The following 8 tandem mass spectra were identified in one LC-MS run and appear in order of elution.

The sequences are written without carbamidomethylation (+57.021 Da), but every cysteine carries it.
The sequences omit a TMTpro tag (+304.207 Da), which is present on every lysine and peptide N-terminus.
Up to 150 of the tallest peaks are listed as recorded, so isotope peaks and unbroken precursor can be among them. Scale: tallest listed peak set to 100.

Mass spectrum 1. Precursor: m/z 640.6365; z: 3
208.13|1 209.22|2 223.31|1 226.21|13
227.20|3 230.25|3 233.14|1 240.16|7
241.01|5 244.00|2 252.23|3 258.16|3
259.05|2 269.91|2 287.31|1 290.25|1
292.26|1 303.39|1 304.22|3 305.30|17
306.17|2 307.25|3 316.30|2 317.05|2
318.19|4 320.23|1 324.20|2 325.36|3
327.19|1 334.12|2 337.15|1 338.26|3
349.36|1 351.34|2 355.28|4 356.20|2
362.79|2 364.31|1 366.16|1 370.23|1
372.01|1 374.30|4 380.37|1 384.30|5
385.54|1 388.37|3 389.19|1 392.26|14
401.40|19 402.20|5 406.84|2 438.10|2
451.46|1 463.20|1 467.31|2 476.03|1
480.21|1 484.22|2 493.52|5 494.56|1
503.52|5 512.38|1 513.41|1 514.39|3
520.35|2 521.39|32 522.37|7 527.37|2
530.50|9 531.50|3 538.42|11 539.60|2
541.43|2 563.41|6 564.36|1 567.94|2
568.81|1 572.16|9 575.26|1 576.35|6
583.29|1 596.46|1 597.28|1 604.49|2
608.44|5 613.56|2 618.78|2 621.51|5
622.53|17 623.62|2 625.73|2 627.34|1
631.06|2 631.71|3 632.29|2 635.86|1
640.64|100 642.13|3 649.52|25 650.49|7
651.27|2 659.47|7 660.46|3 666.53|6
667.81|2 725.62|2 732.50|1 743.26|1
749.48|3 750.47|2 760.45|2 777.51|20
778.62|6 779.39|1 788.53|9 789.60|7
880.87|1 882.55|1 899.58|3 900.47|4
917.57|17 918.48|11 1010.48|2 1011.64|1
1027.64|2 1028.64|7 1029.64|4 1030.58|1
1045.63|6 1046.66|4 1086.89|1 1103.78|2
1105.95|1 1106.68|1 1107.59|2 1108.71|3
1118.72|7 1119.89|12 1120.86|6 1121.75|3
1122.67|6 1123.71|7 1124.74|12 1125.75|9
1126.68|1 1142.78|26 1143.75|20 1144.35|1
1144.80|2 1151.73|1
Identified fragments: y2 = 304.22, y3 = 401.40, y3+i = 402.20, b2-H2O = 503.52, y4-H2O = 512.38, b2 = 521.39, b2+i = 522.37, y4 = 530.50, y4+i = 531.50, y9²⁺ = 572.16, a3 = 621.51, b3 = 649.52, b3+i = 650.49, y5 = 659.47, y5+i = 660.46, b4 = 777.51, b4+i = 778.62, y6 = 788.53, y7-NH3 = 900.47, y7 = 917.57, y7+i = 918.48, y8 = 1045.63, y8+i = 1046.66, y9 = 1142.78, y9+i = 1143.75
First choice: SEQQPQEEEEPER via the M+1 peak [99%]
Molecular formula: C72[13C]7H124N20[15N]2O33 | Monoisotopic mass: 1917.8877 Da

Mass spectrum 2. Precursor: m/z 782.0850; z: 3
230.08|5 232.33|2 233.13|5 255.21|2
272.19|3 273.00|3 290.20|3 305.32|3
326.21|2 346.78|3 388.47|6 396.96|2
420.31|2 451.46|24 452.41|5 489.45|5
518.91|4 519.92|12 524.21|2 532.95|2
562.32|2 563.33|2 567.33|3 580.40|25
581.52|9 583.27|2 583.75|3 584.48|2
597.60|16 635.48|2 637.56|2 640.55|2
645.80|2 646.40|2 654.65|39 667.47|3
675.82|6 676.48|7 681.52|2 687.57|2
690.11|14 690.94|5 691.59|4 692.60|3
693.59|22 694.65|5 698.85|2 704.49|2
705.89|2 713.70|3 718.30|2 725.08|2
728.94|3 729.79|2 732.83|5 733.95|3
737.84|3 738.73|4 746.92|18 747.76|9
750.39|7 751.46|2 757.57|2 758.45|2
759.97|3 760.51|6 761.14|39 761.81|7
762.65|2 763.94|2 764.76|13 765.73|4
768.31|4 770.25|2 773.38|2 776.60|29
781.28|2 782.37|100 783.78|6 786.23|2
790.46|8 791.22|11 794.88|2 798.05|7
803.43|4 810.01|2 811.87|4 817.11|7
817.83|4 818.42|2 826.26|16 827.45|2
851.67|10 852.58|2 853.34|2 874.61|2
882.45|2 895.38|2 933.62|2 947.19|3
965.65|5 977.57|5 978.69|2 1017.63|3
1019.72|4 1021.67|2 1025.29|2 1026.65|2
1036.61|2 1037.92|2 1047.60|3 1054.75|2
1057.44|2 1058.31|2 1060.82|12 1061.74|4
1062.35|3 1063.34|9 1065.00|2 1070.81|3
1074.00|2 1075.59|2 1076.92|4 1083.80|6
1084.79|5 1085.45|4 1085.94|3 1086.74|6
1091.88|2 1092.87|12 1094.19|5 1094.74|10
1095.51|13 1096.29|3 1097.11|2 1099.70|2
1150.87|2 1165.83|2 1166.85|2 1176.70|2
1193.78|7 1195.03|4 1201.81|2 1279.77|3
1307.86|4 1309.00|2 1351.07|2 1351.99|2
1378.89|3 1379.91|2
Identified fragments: y1 = 451.46, y1+i = 452.41, b6²⁺ = 489.45, y7²⁺ = 518.91, y2 = 580.40, y2+i = 581.52, b8²⁺ = 597.60, y9²⁺ = 640.55, b9²⁺ = 654.65, b10²⁺ = 690.11, b3 = 691.59, y3 = 693.59, y3+i = 694.65, b11²⁺ = 746.92, y4 = 764.76, y4+i = 765.73, y12²⁺ = 776.60, b12²⁺ = 790.46, b13-H2O²⁺ = 817.11, b13²⁺ = 826.26, y5 = 851.67, y5+i = 852.58, y6 = 965.65, b6 = 977.57, b6+i = 978.69, y7-NH3 = 1019.72, b8 = 1193.78, y9 = 1279.77, b9 = 1307.86, b9+i = 1309.00, b10 = 1378.89, b10+i = 1379.91
First choice: RTETANSENANSALEK via the M+1 peak [99%]
Molecular formula: C84[13C]14H165N25[15N]4O36 | Monoisotopic mass: 2342.2323 Da

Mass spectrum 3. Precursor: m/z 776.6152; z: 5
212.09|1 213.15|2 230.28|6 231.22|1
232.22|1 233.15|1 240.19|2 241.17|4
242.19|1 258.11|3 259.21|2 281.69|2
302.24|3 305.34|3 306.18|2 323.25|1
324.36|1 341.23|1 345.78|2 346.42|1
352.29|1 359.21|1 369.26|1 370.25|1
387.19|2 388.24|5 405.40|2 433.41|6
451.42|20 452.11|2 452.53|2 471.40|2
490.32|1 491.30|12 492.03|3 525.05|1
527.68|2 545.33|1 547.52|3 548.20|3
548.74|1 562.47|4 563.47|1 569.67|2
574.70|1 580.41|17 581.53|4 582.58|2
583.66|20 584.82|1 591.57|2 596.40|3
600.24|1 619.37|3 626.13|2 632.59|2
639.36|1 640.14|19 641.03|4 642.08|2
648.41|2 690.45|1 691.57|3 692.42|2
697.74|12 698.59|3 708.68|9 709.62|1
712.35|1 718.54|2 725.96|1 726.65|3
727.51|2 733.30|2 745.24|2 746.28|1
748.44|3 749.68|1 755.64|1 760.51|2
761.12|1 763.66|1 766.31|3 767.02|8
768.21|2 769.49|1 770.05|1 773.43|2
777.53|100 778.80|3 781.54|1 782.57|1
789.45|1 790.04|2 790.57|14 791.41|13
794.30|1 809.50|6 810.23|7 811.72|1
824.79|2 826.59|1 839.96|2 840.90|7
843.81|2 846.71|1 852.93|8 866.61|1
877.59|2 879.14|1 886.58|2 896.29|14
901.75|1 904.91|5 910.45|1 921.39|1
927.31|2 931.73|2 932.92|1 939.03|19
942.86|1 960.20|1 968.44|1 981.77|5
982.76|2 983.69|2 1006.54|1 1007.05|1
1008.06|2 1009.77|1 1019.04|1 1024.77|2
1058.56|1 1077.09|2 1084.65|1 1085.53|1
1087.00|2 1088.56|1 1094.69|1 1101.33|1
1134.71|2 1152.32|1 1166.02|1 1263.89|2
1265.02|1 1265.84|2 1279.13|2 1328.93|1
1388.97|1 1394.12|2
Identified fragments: y4²⁺ = 405.40, y1-H2O = 433.41, y1 = 451.42, b3²⁺ = 491.30, b4²⁺ = 548.20, y2-H2O = 562.47, y2-H2O+i = 563.47, y2 = 580.41, y2+i = 581.53, b5²⁺ = 583.66, b6²⁺ = 640.14, y3-H2O = 690.45, b7²⁺ = 697.74, y3 = 708.68, y3+i = 709.62, parent-H2O⁵⁺ = 773.43, b9²⁺ = 790.57, y4 = 809.50, b15³⁺ = 852.93, b2 = 866.61, b11²⁺ = 904.91, b3 = 981.77, b3+i = 982.76, y11²⁺ = 1008.06, b4 = 1094.69, y13²⁺ = 1101.33
First choice: KEDIAIN[Deamidated]GEVEGKEEEEQETQEK [90%]
Molecular formula: C141[13C]28H276N32[15N]8O61 | Monoisotopic mass: 3878.0427 Da

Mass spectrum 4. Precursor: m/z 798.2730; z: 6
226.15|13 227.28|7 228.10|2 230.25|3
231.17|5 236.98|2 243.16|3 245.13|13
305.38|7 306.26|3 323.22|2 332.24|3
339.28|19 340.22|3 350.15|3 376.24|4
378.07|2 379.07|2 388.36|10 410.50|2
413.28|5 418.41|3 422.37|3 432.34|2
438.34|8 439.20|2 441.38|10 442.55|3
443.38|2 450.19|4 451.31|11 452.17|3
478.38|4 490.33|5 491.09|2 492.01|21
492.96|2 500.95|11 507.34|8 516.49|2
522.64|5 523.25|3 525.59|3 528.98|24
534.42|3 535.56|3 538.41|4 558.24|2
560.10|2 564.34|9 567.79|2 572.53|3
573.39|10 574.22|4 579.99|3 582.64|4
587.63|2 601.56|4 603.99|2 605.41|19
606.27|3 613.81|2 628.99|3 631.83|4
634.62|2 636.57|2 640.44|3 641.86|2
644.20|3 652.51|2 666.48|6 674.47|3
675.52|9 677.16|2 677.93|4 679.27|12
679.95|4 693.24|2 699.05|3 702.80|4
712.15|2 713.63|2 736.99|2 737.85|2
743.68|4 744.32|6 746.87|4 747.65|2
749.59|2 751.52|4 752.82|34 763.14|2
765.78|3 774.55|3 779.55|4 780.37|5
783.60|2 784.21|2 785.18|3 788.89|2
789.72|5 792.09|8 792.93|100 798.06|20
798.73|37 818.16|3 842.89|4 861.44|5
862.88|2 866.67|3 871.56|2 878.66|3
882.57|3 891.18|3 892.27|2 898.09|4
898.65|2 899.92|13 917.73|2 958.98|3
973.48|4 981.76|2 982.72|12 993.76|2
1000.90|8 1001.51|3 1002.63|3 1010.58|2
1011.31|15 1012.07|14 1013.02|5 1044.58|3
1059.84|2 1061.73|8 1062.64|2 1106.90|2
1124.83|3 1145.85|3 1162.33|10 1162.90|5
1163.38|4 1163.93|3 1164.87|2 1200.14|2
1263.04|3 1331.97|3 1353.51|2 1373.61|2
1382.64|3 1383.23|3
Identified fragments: y1 = 451.31, y1+i = 452.17, b7²⁺ = 500.95, b3 = 534.42, b4 = 605.41, b4+i = 606.27, b10²⁺ = 675.52, b5 = 752.82, y8²⁺ = 792.93, b6 = 899.92, b7-H2O = 982.72, y12²⁺ = 1011.31, b16²⁺ = 1162.33
First choice: AASAFFTYVSLNQEGKPM[Oxidation]PVPQLVPETEDEKK via the M+1 peak [95%]
Molecular formula: C192[13C]28H348N42[15N]8O64S | Monoisotopic mass: 4782.5936 Da

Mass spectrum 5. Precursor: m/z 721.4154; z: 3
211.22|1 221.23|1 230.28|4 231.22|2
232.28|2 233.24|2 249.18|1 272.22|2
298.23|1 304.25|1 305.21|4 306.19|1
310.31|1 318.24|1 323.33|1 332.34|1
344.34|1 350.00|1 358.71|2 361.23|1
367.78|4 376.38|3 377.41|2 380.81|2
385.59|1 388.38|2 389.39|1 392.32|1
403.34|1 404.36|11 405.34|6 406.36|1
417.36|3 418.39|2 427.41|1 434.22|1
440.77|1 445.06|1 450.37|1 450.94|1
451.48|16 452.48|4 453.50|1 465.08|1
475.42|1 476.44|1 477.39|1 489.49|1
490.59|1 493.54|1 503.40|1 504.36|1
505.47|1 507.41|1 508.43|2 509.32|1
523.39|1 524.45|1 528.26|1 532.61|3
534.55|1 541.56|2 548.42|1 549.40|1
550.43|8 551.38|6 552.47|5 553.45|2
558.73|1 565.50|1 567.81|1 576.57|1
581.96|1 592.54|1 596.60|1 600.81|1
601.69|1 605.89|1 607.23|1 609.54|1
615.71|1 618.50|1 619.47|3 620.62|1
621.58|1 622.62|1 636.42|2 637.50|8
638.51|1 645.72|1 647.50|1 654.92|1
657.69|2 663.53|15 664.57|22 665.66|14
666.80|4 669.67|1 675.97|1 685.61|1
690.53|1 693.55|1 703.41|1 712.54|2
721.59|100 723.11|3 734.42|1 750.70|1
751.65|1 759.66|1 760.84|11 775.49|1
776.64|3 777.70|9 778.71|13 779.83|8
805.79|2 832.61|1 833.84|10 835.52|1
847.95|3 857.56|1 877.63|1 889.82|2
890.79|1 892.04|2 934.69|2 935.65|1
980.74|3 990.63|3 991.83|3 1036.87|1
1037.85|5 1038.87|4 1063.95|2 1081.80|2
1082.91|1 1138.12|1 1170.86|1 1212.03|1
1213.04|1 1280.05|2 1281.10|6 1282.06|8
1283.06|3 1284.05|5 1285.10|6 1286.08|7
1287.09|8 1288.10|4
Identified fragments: y4²⁺ = 380.81, b1 = 392.32, y1 = 451.48, y1+i = 452.48, b2 = 493.54, b4-H2O = 619.47, b4-H2O+i = 620.62, b4 = 637.50, b4+i = 638.51, y3 = 663.53, y4 = 760.84, b6 = 833.84, y6 = 934.69, y6+i = 935.65, b7 = 980.74
First choice: STGSPVFTFSSPIVK [99%]
Molecular formula: C88[13C]14H162N18[15N]4O28 | Monoisotopic mass: 2161.2280 Da

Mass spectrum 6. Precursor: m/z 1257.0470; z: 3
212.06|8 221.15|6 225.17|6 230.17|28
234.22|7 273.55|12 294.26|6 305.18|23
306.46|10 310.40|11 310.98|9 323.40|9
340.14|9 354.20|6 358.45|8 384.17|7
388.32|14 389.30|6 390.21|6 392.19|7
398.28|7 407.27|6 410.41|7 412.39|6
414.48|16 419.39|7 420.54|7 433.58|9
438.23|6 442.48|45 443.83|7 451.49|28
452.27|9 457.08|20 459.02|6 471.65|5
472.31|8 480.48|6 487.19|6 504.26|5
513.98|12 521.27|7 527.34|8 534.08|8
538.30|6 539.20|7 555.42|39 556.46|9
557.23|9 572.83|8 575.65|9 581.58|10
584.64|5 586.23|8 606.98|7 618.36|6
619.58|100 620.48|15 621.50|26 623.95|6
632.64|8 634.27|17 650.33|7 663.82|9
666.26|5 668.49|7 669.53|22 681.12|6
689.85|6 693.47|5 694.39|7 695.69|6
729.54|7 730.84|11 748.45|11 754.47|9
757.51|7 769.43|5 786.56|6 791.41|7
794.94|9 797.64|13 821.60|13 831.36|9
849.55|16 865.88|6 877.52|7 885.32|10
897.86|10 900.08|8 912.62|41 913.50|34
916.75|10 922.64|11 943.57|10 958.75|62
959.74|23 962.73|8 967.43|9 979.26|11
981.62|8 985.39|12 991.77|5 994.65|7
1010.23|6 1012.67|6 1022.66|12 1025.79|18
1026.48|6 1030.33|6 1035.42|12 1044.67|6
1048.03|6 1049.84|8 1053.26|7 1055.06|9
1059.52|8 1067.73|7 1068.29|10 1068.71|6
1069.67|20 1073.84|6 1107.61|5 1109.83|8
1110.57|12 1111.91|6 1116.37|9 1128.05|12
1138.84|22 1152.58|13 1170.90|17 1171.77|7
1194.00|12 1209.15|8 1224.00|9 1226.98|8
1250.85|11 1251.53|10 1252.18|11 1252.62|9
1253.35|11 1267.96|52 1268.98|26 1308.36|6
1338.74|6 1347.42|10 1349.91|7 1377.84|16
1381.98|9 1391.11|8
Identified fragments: y3²⁺ = 310.40, a1 = 414.48, b1 = 442.48, y1 = 451.49, b5²⁺ = 457.08, b2 = 555.42, b2+i = 556.46, y3 = 619.58, y3+i = 620.48, b4 = 797.64, b5 = 912.62, y6 = 958.75, y6+i = 959.74, b6 = 1025.79, y7 = 1073.84, b14²⁺ = 1116.37, b7 = 1138.84, y8 = 1170.90, y8+i = 1171.77, b17²⁺ = 1251.53, y9 = 1267.96, y9+i = 1268.98
First choice: HLIEDLIIESSKFPAAQPPDPNQPAK via the M+1 peak [99%]
Molecular formula: C153[13C]21H278N36[15N]6O49 | Monoisotopic mass: 3767.1079 Da

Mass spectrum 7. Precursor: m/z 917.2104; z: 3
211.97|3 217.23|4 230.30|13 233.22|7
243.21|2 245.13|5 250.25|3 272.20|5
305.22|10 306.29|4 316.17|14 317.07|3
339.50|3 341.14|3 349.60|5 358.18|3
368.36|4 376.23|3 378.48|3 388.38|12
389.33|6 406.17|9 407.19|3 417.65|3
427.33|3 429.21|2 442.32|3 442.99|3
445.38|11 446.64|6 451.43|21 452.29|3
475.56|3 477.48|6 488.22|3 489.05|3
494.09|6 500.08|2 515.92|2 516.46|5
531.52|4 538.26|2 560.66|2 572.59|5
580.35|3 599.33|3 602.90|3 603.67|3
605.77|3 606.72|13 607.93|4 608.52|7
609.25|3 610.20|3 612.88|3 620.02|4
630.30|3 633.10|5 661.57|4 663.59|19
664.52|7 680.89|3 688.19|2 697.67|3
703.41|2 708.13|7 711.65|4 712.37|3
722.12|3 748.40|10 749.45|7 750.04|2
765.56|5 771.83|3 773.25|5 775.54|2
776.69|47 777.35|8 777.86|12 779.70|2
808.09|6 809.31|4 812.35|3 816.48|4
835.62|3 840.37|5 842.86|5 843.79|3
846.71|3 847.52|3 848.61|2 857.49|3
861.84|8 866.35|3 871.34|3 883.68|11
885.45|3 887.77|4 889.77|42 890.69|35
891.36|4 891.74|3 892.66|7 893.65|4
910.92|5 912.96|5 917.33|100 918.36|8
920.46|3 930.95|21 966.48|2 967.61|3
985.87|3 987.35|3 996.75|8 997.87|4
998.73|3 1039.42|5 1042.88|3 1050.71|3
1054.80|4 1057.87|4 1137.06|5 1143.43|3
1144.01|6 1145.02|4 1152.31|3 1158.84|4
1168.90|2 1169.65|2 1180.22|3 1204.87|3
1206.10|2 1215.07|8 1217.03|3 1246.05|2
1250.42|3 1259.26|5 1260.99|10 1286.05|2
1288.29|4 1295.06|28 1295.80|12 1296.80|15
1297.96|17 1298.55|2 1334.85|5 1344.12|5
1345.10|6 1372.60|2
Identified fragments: a1 = 378.48, y1 = 451.43, y1+i = 452.29, b2 = 477.48, y4²⁺ = 572.59, b3 = 606.72, b4 = 663.59, b4+i = 664.52, y7²⁺ = 708.13, b5 = 776.69, y9²⁺ = 808.09, y2 = 883.68, b6 = 889.77, parent-H2O³⁺ = 910.92, y3 = 996.75, y3+i = 997.87, y4 = 1144.01, y4+i = 1145.02, b9 = 1204.87, y5 = 1215.07, y6 = 1344.12
First choice: TAEGLLPFAEAEAFLKK via the M+2 peak [99%]
Molecular formula: C110[13C]21H210N22[15N]6O34 | Monoisotopic mass: 2746.6091 Da

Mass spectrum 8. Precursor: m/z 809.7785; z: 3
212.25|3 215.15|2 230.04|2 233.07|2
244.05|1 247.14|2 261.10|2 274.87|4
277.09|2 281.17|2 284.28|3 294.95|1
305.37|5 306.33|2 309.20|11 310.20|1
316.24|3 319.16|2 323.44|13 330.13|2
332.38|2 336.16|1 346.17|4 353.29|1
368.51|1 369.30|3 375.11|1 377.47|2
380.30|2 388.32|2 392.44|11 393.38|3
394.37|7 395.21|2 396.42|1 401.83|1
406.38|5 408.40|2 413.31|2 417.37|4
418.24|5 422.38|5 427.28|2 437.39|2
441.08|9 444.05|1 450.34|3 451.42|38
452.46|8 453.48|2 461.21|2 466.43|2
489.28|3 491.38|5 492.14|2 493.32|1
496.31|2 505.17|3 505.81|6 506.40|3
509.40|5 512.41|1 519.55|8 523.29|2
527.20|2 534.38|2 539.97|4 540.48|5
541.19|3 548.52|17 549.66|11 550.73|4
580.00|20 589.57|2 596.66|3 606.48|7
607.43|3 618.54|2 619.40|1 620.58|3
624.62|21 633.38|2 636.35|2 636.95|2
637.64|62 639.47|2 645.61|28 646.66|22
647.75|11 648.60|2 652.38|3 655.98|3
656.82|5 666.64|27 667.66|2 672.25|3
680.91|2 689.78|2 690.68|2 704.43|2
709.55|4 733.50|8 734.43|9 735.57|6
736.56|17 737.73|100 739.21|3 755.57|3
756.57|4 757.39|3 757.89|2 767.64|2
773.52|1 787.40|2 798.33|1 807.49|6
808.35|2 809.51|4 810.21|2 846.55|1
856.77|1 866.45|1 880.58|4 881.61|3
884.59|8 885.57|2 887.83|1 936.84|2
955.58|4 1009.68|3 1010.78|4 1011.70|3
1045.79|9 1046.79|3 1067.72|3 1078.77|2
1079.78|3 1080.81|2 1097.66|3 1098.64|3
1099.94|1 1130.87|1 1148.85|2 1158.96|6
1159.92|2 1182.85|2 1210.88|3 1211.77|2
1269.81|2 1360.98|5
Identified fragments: b1 = 406.38, y1 = 451.42, y1+i = 452.46, b2 = 519.55, b8²⁺ = 580.00, y2 = 637.64, b3 = 666.64, b3+i = 667.66, y3 = 736.56, b4 or b11-H2O²⁺ = 737.73, b7 = 1045.79, b7+i = 1046.79, y6 = 1067.72, b8 = 1158.96, b8+i = 1159.92, y7 = 1182.85, y8 = 1269.81, b10 = 1360.98
First choice: TIFAPPNISDMEAVWK [99%]
Molecular formula: C100[13C]14H177N21[15N]4O30S | Monoisotopic mass: 2426.3165 Da

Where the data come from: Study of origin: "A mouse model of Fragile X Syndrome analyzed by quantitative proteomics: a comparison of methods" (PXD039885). Organism(s): Mus musculus. The study compares seven quantitative proteomics strategies (label-free DDA, BoxCar, DIA, and several TMTpro methods including MS2, SPS-MS3, real-time search and complementary ion quantification) on cerebellum from wild type and Fmr1 knockout mice, a model of Fragile X Syndrome. Four biological replicates per genotype, each pooled from three mice, were prepared. In TMT runs all samples of both genotypes are multiplexed in one run. Conditions of this sample: material: cerebellum; tmt mix: wild type and Fmr1 knockout. Peptides were produced with trypsin as the protease. Data were collected with HCD fragmentation on Orbitrap Eclipse. Low-resolution MS/MS; allow 0.5 m/z on fragment masses.